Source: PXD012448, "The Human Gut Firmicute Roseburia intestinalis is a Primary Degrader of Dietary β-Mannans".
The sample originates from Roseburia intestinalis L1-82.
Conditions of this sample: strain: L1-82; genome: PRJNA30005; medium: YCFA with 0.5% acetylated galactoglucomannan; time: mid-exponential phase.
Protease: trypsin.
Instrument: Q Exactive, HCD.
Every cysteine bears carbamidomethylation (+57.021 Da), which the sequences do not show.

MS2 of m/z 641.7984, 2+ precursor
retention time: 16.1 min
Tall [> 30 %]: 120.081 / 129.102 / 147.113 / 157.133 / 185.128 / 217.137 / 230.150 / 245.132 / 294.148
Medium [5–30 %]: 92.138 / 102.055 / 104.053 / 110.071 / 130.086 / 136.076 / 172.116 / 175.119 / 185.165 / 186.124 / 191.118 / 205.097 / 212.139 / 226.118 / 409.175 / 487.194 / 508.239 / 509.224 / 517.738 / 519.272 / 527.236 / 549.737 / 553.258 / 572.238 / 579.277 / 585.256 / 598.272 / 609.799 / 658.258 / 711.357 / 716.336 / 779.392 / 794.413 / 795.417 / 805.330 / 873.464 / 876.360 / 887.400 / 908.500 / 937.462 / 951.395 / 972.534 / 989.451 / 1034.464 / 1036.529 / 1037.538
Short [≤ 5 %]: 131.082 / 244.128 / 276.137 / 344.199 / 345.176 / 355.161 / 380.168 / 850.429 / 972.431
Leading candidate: LAFGNHAYDM[+15.9949]K (0.99)
Mods: oxidation on M10
Precursor error: +0.8 ppm
Bond coverage: 7 of 10
Protein match: 3-oxoacyl-[acyl-carrier-protein] synthase 2 (fabF, A0AAQ2Z629)
Residues: 319-329
Taxon: Roseburia intestinalis
Measured neutral mass: 1281.582 Da
Fragment ions:
129.102 → y1-H2O
120.081 → F immonium
230.150 → y2-CH4SO
157.133 → a2
294.148 → y2
147.113 → y1
185.128 → b2
130.086 → y1-NH3
110.071 → H immonium
136.076 → Y immonium
549.737 → y9²⁺
517.738 → y9-CH4SO²⁺
104.053 → M immonium
609.799 → p-CH4SO²⁺
989.451 → b9
1034.464 → y9-CH4SO
553.258 → y10-CH4SO²⁺
887.400 → y8-CH4SO
572.238 → y4
585.256 → y10²⁺
579.277 → y5-CH4SO
951.395 → y8
487.194 → internal HAYD
876.360 → y7-H2O
409.175 → y3
508.239 → y4-CH4SO
205.097 → internal FG
711.357 → b7
716.336 → y6-CH4SO
276.137 → y2-H2O
380.168 → internal GNHA
345.176 → y3-CH4SO